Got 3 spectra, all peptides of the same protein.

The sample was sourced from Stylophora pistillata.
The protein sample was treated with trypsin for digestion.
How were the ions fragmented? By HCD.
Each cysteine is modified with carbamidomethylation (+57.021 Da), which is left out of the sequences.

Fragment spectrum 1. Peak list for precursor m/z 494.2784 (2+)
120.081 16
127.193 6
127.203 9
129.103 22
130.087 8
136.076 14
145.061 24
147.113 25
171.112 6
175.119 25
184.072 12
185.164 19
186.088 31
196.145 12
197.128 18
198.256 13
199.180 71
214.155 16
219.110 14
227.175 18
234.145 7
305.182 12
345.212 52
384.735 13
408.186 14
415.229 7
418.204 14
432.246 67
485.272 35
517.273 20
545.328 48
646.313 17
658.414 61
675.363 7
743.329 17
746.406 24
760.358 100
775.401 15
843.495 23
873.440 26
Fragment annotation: 147.113 y1 +K, 345.212 y3 +PT, 432.246 y4 +S, 545.328 y5 +L, 658.414 y6 +L, 843.495 y8 +GQ, 145.061 b2 +GS, 129.103 y1-18, 130.087 y1-17, 384.735 y7-18^2, 184.072 b3-18, 485.272 prec-18^2
Rank 1: GSGQLLSPTK
Confidence: 0.99
Other possibilities: -
Likely interfering peptide: ILNEVQDR (2+), giving 175.119 y1, 227.175 b2, 418.204 y3, 517.273 y4, 646.313 y5, 760.358 y6, 873.440 y7

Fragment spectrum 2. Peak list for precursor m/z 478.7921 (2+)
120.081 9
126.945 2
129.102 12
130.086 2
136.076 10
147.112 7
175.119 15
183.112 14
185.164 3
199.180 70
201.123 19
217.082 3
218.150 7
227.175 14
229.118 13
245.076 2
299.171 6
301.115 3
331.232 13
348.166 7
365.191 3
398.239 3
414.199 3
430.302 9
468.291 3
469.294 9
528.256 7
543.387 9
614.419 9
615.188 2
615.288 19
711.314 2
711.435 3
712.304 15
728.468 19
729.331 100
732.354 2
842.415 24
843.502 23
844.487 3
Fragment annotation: 147.112 y1 +K, 218.150 y2 +A, 331.232 y3 +L, 430.302 y4 +V, 543.387 y5 +L, 614.419 y6 +A, 728.468 y7 +N, 843.502 y8 +D, 229.118 b2 +LD, 414.199 b4 +NA, 129.102 y1-18, 130.086 y1-17, 711.435 y7-17, 201.123 a2, 299.171 int. NAL, 301.115 int. DNA, 398.239 int. NALV
Rank 1: LDNALVLAK
Confidence: 0.99
Other possibilities: -

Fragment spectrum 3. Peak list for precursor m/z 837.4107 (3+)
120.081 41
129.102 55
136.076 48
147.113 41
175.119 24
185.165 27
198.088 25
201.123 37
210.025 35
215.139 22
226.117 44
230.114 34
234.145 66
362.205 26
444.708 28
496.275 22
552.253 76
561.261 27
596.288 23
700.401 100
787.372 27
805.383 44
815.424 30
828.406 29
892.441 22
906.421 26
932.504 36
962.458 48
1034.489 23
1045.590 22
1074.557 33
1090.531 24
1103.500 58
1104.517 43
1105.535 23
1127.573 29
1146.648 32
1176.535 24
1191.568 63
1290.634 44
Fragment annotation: 147.113 y1 +K, 234.145 y2 +S, 362.205 y3 +Q, 700.401 y6 +PQL, 815.424 y7 +D, 962.458 y8 +M(ox), 1090.531 y9 +Q, 1191.568 y10 +T, 596.288 y10^2, 1290.634 y11 +V, 805.383 b7, 906.421 b8 +T, 1034.489 b9 +Q, 129.102 y1-18, 1127.573 y10-64, 787.372 b7-18, 1103.500 b10-18, 201.123 int. SL, 215.139 int. LT, 226.117 int. PQ, 230.114 int. TQ, 136.076 immonium Y
Rank 1: TPQYDSLTQSVVTQM(ox)DPQLQSK
Confidence: 0.99
Other possibilities: -

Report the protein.
Microtubule-actin cross-linking factor 1, isoforms 1/2/3/5 (MACF1, A0A2B4SNH0).